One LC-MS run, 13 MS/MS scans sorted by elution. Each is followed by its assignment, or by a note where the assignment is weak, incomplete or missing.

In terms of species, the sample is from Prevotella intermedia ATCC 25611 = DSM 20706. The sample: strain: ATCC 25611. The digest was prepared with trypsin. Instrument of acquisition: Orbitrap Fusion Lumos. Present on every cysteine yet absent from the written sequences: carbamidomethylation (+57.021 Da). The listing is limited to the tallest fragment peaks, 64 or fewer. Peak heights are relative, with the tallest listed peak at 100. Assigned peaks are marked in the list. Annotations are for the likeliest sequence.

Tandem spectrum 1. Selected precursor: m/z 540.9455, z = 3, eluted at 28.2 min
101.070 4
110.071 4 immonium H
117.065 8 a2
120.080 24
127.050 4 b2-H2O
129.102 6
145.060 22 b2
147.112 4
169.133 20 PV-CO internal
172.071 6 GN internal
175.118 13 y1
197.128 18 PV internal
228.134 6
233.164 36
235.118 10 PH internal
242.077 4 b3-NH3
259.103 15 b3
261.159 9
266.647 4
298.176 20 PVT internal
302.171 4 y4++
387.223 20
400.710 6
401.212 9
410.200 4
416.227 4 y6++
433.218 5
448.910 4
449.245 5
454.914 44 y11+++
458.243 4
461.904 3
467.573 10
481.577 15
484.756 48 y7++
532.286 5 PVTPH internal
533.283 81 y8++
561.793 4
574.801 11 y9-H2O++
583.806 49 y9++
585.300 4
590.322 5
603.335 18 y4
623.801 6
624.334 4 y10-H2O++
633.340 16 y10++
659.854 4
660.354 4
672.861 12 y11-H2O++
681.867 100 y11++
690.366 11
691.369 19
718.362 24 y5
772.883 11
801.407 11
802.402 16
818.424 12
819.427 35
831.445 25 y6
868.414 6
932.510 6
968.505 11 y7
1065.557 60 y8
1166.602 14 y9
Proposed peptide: SGNPVTPHLDWNKR
Reliability: 0.99
Molecular formula: C71H109N23O21; Precursor mass error: -1.3 ppm; Precursor neutral mass: 1619.815 Da; Order not shown by the fragments: S1-G2, W11-K13

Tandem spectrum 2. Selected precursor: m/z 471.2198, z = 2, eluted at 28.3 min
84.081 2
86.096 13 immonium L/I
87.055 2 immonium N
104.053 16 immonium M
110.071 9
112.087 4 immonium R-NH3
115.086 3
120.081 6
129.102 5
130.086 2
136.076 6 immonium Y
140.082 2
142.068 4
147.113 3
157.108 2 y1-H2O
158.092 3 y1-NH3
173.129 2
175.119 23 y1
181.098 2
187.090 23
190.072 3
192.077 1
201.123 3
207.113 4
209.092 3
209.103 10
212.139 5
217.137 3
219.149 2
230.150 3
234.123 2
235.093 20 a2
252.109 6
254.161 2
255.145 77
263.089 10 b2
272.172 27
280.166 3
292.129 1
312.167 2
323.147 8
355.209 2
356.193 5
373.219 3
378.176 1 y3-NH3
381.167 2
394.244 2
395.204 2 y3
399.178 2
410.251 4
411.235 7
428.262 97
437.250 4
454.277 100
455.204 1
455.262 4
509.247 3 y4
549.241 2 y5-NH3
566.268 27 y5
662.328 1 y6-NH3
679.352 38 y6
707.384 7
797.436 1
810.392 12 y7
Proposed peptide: MMIGNGYR
Reliability: 0.99
Molecular formula: C39H64N12O11S2; Precursor mass error: -0.9 ppm; Precursor neutral mass: 940.425 Da; Order not shown by the fragments: G6-Y7

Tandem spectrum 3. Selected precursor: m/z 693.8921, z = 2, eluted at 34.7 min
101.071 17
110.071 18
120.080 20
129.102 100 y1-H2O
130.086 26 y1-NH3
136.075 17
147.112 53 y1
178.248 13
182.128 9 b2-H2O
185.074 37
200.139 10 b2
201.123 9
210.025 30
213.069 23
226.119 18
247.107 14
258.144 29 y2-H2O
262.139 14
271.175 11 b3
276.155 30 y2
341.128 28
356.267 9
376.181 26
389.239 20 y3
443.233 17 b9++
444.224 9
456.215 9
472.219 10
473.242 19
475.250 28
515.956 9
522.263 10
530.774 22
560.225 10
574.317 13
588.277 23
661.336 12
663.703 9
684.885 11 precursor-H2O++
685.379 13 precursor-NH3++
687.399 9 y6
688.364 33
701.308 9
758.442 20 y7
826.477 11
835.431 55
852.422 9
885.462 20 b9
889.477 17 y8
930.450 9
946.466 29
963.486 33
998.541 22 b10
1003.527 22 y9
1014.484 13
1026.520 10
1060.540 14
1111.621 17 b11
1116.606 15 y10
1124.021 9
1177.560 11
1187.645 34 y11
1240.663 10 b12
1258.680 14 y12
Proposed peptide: KAALNMANALLEK
Reliability: 0.99
Molecular formula: C60H107N17O18S; Precursor mass error: -0.3 ppm; Precursor neutral mass: 1385.770 Da; Order not shown by the fragments: N8-A9

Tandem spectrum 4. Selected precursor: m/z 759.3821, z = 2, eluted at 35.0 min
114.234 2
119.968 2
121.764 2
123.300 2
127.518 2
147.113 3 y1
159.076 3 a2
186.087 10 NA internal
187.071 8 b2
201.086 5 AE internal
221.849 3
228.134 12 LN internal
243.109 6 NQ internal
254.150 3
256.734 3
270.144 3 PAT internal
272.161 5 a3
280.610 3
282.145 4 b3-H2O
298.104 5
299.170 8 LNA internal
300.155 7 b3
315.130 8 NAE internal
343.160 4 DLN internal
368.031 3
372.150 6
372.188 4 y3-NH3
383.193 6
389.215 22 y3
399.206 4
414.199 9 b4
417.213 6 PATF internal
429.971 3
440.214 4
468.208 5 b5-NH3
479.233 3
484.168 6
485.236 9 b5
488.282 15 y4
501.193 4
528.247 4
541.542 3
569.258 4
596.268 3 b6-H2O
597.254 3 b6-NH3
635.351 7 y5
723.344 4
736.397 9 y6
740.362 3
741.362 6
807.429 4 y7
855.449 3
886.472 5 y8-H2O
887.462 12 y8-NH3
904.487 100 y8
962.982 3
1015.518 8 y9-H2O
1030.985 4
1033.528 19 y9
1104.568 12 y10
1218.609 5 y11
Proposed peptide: ADLNAEPATFVNQK
Reliability: 0.99
Molecular formula: C66H104N18O23; Precursor mass error: -1.7 ppm; Precursor neutral mass: 1516.750 Da; Order not shown by the fragments: A1-D2, N12-Q13

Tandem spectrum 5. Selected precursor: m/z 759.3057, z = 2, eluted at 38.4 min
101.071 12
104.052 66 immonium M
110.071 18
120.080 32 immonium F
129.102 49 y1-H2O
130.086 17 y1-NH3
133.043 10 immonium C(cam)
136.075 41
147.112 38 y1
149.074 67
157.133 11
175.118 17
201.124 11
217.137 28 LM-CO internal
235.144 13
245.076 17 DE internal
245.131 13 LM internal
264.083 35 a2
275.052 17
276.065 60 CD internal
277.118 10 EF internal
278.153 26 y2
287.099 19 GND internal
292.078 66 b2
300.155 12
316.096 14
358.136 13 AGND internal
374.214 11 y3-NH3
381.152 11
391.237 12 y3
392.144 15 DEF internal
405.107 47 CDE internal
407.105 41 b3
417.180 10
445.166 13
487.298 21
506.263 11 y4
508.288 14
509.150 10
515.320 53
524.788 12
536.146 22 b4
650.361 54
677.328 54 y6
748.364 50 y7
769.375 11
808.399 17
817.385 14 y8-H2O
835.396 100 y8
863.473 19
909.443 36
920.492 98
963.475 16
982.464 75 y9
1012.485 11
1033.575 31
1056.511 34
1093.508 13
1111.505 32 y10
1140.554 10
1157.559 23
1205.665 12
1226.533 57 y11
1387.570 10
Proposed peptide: MCDEFSAGNDLMK
Reliability: 0.99
Molecular formula: C61H96N16O23S3; Precursor mass error: -1.8 ppm; Precursor neutral mass: 1516.597 Da; Order not shown by the fragments: M1-C2, G8-N9
Probable second peptide in the scan: MTQTFTANDFSVR (2+), giving y1 175.118, y4 508.288, y7 808.399, y8 909.443, y9 1056.511, y10 1157.559

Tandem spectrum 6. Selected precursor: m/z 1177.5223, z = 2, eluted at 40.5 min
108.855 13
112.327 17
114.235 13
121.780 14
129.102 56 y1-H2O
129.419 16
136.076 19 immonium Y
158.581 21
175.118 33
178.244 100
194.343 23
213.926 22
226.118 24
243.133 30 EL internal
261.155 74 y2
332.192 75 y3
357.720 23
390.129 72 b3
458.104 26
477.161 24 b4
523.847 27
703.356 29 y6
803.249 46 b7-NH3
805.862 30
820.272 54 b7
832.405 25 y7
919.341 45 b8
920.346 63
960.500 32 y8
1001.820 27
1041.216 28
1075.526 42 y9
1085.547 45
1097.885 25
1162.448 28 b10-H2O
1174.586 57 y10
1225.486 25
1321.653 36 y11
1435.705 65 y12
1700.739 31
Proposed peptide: (pyro)-QYDSDNNVNFVDKEELEANK
Reliability: 0.99
Molecular formula: C100H148N26O40; Precursor mass error: -1.9 ppm; Precursor neutral mass: 2353.030 Da; Order not shown by the fragments: Q1-D3, D5-N7, E15-E17, N19-K20

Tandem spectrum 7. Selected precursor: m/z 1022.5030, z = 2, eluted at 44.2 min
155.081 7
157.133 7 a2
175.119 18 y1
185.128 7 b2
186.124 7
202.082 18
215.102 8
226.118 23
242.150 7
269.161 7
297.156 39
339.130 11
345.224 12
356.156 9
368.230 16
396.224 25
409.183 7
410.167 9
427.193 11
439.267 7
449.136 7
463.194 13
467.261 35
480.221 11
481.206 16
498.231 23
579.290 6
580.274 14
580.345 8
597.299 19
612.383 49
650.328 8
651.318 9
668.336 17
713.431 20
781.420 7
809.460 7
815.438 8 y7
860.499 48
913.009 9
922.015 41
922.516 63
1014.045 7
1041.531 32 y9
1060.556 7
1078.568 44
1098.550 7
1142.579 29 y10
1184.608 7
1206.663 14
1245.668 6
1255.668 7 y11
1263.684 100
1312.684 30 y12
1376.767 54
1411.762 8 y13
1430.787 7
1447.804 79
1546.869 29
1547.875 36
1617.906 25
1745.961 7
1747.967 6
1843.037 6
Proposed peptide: AIMDSDVGITPENNGELIR
Reliability: 0.90
Molecular formula: C85H142N24O32S; Precursor mass error: -1.4 ppm; Precursor neutral mass: 2042.991 Da; Order not shown by the fragments: A1-I2, M3-D6, P11-E12, N13-I18

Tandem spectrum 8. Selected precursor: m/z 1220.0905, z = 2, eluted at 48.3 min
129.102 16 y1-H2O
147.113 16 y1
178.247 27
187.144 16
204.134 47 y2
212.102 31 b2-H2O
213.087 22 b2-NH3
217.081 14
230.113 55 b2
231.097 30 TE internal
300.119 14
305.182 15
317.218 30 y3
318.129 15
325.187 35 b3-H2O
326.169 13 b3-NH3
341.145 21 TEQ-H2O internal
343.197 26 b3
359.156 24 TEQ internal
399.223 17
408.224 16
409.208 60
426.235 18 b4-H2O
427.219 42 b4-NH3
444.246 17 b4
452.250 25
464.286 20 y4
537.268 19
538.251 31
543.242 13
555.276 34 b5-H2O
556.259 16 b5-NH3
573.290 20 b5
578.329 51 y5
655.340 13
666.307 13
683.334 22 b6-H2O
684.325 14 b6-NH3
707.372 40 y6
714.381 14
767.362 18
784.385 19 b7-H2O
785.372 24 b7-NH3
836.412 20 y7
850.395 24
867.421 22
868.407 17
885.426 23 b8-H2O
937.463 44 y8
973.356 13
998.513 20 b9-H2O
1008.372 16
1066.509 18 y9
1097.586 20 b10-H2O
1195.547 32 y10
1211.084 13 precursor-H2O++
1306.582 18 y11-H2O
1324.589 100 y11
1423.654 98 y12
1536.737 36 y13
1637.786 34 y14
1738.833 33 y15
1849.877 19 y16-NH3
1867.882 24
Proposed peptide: QTLTEQTTLVEEETEENFIGK
Reliability: 0.99
Molecular formula: C104H167N25O42; Precursor mass error: -1.5 ppm; Precursor neutral mass: 2438.166 Da; Order not shown by the fragments: Q1-T2

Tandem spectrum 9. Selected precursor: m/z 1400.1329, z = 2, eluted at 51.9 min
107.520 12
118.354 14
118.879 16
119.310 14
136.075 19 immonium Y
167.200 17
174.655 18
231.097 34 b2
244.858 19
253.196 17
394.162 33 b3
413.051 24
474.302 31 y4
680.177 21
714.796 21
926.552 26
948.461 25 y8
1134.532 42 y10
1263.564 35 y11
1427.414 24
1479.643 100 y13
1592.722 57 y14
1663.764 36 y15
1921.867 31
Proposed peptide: TEYVSAEVQEAISEEADEETDLVSR
Reliability: 0.90
Molecular formula: C116H183N29O51; Precursor mass error: -3.8 ppm; Precursor neutral mass: 2798.251 Da; Order not shown by the fragments: T1-E2, V4-E10, S13-E14, A16-D17, E18-D21, L22-R25

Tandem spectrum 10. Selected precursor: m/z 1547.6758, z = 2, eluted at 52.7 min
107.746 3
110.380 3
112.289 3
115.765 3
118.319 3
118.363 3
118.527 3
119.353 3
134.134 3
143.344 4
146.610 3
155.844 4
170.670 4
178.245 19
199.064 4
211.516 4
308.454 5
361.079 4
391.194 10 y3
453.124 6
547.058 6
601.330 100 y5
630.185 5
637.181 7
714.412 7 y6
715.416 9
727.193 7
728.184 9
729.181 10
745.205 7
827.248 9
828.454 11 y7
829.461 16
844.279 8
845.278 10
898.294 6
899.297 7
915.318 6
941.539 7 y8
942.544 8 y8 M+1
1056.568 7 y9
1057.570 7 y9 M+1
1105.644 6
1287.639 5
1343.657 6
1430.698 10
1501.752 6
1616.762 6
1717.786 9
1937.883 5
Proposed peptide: QNNDCDVAIQGYTDASGNDDINIPLSER
Reliability: 0.60
Alternative assignments: none of these 0.40
Precursor neutral mass: 3093.337 Da

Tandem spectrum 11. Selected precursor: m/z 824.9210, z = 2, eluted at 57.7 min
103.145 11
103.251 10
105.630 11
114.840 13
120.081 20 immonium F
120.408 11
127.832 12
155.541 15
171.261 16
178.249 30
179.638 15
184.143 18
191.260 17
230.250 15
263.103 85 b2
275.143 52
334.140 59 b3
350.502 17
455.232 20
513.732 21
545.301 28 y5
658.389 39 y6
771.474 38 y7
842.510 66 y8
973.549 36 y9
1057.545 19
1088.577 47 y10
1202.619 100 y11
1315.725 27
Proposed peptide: FDALNDMALLEAAVR
Reliability: 0.99
Molecular formula: C72H117N19O23S; Precursor mass error: -1.0 ppm; Precursor neutral mass: 1647.827 Da; Order not shown by the fragments: F1-D2, E11-R15

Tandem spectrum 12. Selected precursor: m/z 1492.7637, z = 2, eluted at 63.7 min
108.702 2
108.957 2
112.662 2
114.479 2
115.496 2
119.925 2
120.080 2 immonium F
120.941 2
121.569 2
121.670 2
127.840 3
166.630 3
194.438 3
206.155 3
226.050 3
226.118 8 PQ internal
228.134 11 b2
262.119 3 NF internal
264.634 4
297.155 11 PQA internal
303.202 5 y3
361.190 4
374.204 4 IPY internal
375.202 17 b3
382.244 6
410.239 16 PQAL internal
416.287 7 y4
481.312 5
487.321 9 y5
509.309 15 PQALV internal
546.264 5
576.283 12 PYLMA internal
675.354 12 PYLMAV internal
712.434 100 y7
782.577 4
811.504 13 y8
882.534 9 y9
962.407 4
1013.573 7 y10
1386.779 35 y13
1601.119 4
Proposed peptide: LNFVYADETFNGNIPYLMAVPQALVGK
Reliability: 0.90
Molecular formula: C139H210N32O39S; Precursor mass error: -0.8 ppm; Precursor neutral mass: 2983.513 Da; Order not shown by the fragments: L1-N2, V4-I14, P15-L17, P21-Q22, V25-K27

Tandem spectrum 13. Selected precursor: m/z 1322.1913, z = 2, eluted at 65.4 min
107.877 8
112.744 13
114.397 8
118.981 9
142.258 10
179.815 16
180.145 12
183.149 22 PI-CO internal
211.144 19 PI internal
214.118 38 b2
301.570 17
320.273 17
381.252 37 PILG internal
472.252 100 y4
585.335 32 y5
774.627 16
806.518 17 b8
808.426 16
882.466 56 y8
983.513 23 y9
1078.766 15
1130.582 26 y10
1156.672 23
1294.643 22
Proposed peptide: VNVPILGLVENMAYFTPAELPNNK
Reliability: 0.90
Molecular formula: C121H191N29O35S; Precursor mass error: -3.7 ppm; Precursor neutral mass: 2642.368 Da; Order not shown by the fragments: V1-N2, V3-L8, V9-Y14, P17-E19, P21-K24